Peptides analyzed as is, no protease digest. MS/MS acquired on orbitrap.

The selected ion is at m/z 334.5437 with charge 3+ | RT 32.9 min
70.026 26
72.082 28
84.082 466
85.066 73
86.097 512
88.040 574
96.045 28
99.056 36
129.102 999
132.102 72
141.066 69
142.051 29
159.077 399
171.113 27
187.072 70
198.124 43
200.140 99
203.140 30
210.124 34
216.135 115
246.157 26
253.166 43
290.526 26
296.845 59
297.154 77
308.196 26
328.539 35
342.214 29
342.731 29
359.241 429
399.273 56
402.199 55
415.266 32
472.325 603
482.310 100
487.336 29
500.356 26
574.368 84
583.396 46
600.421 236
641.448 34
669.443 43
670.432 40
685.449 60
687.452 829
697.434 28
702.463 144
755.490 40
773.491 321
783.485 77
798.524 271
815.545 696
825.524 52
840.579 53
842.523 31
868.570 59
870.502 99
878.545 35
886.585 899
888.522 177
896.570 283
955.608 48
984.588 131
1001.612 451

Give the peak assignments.
132.102 → y(1) +L
203.140 → y(2) +A
359.241 → y(3) +R
472.325 → y(4) +I
600.421 → y(5) +K
687.452 → y(6) +S
815.545 → y(7) +K
886.585 → y(8) +A
187.072 → b(2) +DA
402.199 → b(4) +KS
342.214 → y(3)-NH3
583.396 → y(5)-NH3
669.443 → y(6)-H2O
670.432 → y(6)-NH3
798.524 → y(7)-NH3
399.273 → y(7)-H2O(2+)
868.570 → y(8)-H2O
297.154 → b(3)-H2O
88.040 → a(1)
159.077 → a(2)
328.539 → prec-H2O(3+)
1001.612 → prec
198.124 → internal-KS-H2O
200.140 → internal-AK
216.135 → internal-KS
415.266 → internal-AKSK
84.082 → imm. K-NH3
86.097 → imm. L/I

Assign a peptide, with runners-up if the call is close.
DAKSKIRAL
Assignment confidence: secure, 99%
Could also be: -

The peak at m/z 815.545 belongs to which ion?
The signal at m/z 815.545 is annotated y(7): the last 7 residues (KSKIRAL), charge 1+.

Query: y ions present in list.
y1, y2, y3, y4, y5, y6, y7 and y8.

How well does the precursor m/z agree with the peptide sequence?
The deviation from the calculated m/z of 334.5416 is +6.3 ppm.

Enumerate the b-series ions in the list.
b2 and b4.